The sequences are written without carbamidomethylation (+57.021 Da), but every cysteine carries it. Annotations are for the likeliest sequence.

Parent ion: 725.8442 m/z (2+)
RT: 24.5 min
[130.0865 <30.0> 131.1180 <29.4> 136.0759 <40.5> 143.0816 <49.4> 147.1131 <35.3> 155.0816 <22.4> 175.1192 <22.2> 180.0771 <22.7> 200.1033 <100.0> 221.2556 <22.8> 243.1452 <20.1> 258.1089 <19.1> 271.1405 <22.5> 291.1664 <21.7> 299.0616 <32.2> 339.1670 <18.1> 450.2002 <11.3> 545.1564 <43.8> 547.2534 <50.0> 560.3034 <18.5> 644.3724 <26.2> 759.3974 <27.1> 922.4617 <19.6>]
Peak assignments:
147.1131,y(1)
560.3034,y(5)
759.3974,y(7)
922.4617,y(8)
143.0816,b(2)
200.1033,b(3)
271.1405,b(4)
130.0865,y(1)-NH3
243.1452,a(4)
258.1089,internal GAE
136.0759,imm Y
Candidates:
1. AAGAEEYAQQDAVK (almost certain)
Modified residues: none
Calculated mass: 1449.6736 Da
Precursor error: +0.2 ppm
Matched intensity: 54%
Cleavages seen: 7 of 13
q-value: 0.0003
Protein: 2',3'-cyclic-nucleotide 3'-phosphodiesterase (CNP, A0A5F5PLR4)
Measured neutral mass: 1449.674 Da

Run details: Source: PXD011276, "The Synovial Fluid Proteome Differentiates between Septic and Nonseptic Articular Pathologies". The biological material was derived from Equus caballus. Recorded for this sample: material: synovial fluid; health: healthy; collection: post mortem, abattoir; extract: ProteoMiner low-abundance protein enrichment, on-bead tryptic digest. Proteolysis was carried out with trypsin. MS used: Q Exactive.